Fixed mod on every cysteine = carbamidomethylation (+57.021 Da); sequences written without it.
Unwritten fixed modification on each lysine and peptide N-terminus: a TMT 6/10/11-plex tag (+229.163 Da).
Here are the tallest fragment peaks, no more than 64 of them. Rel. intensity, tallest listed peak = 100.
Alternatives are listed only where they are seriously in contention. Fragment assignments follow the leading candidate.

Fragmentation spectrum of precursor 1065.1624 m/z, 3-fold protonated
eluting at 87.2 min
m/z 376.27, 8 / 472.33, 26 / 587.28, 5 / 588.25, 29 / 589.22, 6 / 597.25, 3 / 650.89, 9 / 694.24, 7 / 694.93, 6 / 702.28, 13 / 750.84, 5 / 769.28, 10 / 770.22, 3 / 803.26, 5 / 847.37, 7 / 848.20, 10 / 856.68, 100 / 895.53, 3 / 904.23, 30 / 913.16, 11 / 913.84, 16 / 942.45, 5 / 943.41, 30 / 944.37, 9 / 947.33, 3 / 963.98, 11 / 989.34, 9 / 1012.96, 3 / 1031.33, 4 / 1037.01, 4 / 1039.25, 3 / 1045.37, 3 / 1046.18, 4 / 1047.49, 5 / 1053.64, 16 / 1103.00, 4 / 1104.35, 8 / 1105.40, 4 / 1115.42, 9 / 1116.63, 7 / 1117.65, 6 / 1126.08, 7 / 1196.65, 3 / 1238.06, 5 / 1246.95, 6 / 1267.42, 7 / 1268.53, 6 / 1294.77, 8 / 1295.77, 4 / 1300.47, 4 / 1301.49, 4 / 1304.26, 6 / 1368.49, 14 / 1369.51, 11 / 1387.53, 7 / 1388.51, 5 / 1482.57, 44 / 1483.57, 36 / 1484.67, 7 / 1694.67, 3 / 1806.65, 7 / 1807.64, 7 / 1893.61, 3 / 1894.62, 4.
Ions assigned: y1 at 376.27; y7^2 at 472.33; b3 at 587.28; y3 at 588.25; y3 iso1 at 589.22; y11^2 at 650.89; y12^2 at 694.24; y4 at 702.28; y13^2 at 750.84; b5 at 803.26; y15^2 at 856.68; b13^2 or y16-18^2 at 904.23; y16^2 at 913.84; y7 at 943.41; y7 iso1 at 944.37; b14^2 at 947.33; y17^2 at 963.98; b6 at 989.34; y18^2 at 1045.37; y19^2 at 1103.00; b7 at 1104.35; b7 iso1 at 1105.40; y9 at 1115.42; b18^2 at 1126.08; b8 at 1267.42; b8 iso1 at 1268.53; y11 at 1300.47; y11 iso1 at 1301.49; y22^2 at 1304.26; b9 at 1368.49; b9 iso1 at 1369.51; y12 at 1387.53; y12 iso1 at 1388.51; b10 at 1482.57; b10 iso1 at 1483.57; b13 at 1806.65; b13 iso1 at 1807.64; b14 at 1893.61; b14 iso1 at 1894.62
Peptide matches:
#1 NDQDTWDYTNPNLSGQGDPGSNPN[+0.9840]K	fairly high
PTMs: deamidation on N24 | Theoretical neutral mass: 3192.4638 Da | Cleavages seen: 15 of 24 | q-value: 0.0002 | Source protein: Heterogeneous nuclear ribonucleoprotein L (Hnrnpl, Q8R081) | Location: 275-299 | Measured neutral mass: 3192.465 Da | Residues whose order the peaks leave open: N1-Q3, D4-T5, P11-N12, G15-Q16, G17-D18, P19-S21, P23-N24

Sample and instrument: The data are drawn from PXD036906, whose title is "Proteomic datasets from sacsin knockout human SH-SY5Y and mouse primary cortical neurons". The sample comes from Mus musculus. The proteins had been digested by trypsin. Tandem mass spectra were obtained by CID. Low-resolution MS/MS; allow 0.5 m/z on fragment masses.